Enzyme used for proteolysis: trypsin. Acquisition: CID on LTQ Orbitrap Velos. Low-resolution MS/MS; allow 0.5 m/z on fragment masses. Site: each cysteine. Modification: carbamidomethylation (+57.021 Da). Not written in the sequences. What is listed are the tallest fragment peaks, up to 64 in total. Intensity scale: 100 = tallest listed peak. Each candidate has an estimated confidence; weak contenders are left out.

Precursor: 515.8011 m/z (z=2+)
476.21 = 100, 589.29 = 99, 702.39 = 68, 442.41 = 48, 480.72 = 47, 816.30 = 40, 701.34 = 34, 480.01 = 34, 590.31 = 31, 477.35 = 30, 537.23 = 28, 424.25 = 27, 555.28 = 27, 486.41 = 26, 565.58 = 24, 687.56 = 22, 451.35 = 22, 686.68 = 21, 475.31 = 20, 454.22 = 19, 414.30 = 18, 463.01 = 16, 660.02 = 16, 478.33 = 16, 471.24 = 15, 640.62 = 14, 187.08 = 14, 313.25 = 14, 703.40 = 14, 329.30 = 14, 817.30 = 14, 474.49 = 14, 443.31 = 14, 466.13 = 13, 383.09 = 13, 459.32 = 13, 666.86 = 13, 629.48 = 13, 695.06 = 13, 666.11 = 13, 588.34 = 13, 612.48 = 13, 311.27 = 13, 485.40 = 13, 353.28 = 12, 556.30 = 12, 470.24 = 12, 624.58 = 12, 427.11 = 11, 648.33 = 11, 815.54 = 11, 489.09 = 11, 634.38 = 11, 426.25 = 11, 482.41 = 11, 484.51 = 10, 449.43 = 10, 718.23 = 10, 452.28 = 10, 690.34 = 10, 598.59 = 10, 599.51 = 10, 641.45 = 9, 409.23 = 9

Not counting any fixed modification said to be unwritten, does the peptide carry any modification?
Yes, report a heavy SILAC label on R9.

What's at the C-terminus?
Arginine (R)

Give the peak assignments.
313.25 -> y2; 476.21 -> y3; 589.29 -> y4; 702.39 -> y5; 815.54 -> y6; 555.28 -> b6; 424.25 -> b5-H2O; 477.35 -> y3 13C; 556.30 -> b6 13C; 590.31 -> y4 13C; 703.40 -> y5 13C

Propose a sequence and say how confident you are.
1. GASLLLYQR[+10.0083] (secure)